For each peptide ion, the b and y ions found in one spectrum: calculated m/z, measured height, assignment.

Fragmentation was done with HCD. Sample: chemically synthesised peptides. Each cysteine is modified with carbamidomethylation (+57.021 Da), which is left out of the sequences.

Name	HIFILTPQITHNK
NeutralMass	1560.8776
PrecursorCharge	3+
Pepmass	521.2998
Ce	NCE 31
mz|abundance|ion
147.113|64|y1
250.135|9|y4(2+)
251.150|410|b2
261.156|297|y2
306.677|25|y5(2+)
312.697|14|b5(2+)
363.221|99|b6(2+)
370.706|15|y6(2+)
398.215|467|y3
398.219|467|b3
411.747|10|b7(2+)
419.233|1000|y7(2+)
469.756|79|y8(2+)
499.262|377|y4
511.303|822|b4
582.840|16|y10(2+)
582.842|16|b10(2+)
612.346|498|y5
624.387|665|b5
656.375|26|y11(2+)
725.434|229|b6
740.405|187|y6
837.458|909|y7
938.505|94|y8
950.546|38|b8
1051.589|67|y9
1164.674|18|y10
1164.678|18|b10

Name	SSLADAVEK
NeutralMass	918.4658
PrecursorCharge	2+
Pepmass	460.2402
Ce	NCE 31
mz|abundance|ion
147.113|153|y1
175.071|336|b2
276.155|201|y2
288.155|63|b3
359.193|22|b4
373.208|89|y7(2+)
375.224|99|y3
416.724|12|y8(2+)
446.261|183|y4
561.288|391|y5
632.325|1000|y6
745.409|540|y7
832.441|77|y8

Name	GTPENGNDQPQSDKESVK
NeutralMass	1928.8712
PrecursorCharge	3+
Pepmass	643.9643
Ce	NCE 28
mz|abundance|ion
147.113|52|y1
159.076|199|b2
295.679|23|y5(2+)
333.213|29|y3
385.172|19|b4
509.264|193|y9(2+)
573.293|55|y10(2+)
590.351|24|y5
630.807|21|y11(2+)
687.828|23|y12(2+)
705.378|17|y6
716.339|180|y13(2+)
773.361|434|y14(2+)
792.410|53|y7
837.882|214|y15(2+)
886.408|1000|y16(2+)
920.468|23|y8
1017.521|121|y9

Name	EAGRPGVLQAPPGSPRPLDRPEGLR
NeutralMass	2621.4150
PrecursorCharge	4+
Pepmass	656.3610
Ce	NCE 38
mz|abundance|ion
175.119|271|y1
201.087|52|b2
256.135|10|b5(2+)
258.108|10|b3
286.164|20|y5(2+)
288.203|14|y2
334.180|36|b7(2+)
345.224|199|y3
364.214|386|y6(2+)
390.722|83|b8(2+)
414.210|270|b4
421.728|9|y7(2+)
435.918|64|y11(3+)
454.751|172|b9(2+)
474.267|17|y4
478.270|19|y8(2+)
483.936|13|y13(3+)
490.270|81|b10(2+)
516.286|180|y14(3+)
526.796|96|y9(2+)
538.796|12|b11(2+)
548.637|1000|y15(3+)
568.284|49|b6
571.320|359|y5
572.316|285|y16(3+)
615.003|46|y17(3+)
652.697|63|y18(3+)
653.373|90|y11(2+)
667.352|362|b7
684.708|56|b20(3+)
685.720|21|y19(3+)
696.889|36|y12(2+)
704.727|20|y20(3+)
725.400|44|y13(2+)
727.421|199|y6
737.078|105|y21(3+)
760.073|28|b22(3+)
773.926|325|y14(2+)
779.080|21|b23(3+)
780.436|460|b8
785.926|13|b16(2+)
808.119|63|y23(3+)
816.775|16|b24(3+)
822.452|434|y15(2+)
857.971|108|y16(2+)
908.495|193|b9
922.000|44|y17(2+)
948.508|79|b19(2+)
978.542|18|y18(2+)
979.532|281|b10
1052.585|16|y9
1056.587|12|y20(2+)

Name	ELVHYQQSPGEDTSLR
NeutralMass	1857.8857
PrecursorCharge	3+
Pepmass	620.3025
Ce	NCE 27
mz|abundance|ion
175.119|27|y1
238.645|3|y4(2+)
243.134|31|b2
288.203|11|y2
296.158|2|y5(2+)
342.202|3|b3
360.680|3|y6(2+)
375.235|37|y3
385.695|28|b6(2+)
389.190|2|y7(2+)
437.717|1000|y8(2+)
449.725|79|b7(2+)
476.283|116|y4
479.261|42|b4
481.233|97|y9(2+)
493.241|100|b8(2+)
541.767|7|b9(2+)
570.278|5|b10(2+)
591.310|149|y5
609.291|18|y11(2+)
634.799|2|b11(2+)
642.325|46|b5
690.823|1|y12(2+)
720.352|63|y6
742.836|2|b13(2+)
759.353|19|y13(2+)
770.383|88|b6
777.374|206|y7
808.887|16|y14(2+)
865.429|2|y15(2+)
874.427|560|y8
898.442|70|b7
961.458|59|y9
985.474|105|b8
1089.517|4|y10
1139.548|4|b10
1268.591|1|b11
1380.639|2|y12

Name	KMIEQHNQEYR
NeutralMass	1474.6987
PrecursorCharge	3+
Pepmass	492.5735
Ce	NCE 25
mz|abundance|ion
175.119|29|y1
260.143|28|b2
298.145|6|y4(2+)
338.182|172|y2
355.167|24|y5(2+)
373.227|19|b3
384.197|83|b6(2+)
423.696|80|y6(2+)
441.219|88|b7(2+)
467.225|56|y3
487.726|123|y7(2+)
502.269|42|b4
505.248|42|b8(2+)
552.247|140|y8(2+)
569.769|117|b9(2+)
595.283|109|y4
608.789|606|y9(2+)
630.328|33|b5
651.301|12|b10(2+)
674.309|1000|y10(2+)
709.326|176|y5
767.387|23|b6
846.385|50|y6
974.444|15|y7
1103.486|23|y8

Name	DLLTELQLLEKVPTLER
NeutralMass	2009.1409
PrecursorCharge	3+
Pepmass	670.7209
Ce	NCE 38
mz|abundance|ion
175.119|368|y1
229.118|726|b2
615.346|1000|y5
714.414|304|y6
719.935|147|y12(2+)
834.980|277|y14(2+)
842.509|257|y7
971.552|476|y8
1084.636|444|y9
1197.720|256|y10

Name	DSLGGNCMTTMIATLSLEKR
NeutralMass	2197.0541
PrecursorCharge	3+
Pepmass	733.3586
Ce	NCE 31
mz|abundance|ion
175.119|173|y1
203.066|200|b2
303.214|132|y2
373.172|44|b4
432.257|74|y3
581.337|53|y10(2+)
631.860|90|y11(2+)
632.373|205|y5
682.384|186|y12(2+)
745.457|90|y6
747.905|228|y13(2+)
827.920|257|y14(2+)
846.504|259|y7
884.941|112|y15(2+)
913.452|323|y16(2+)
917.541|482|y8
941.963|1000|y17(2+)
998.505|150|y18(2+)
1030.625|208|y9
1161.666|97|y10
1262.714|143|y11
1363.761|115|y12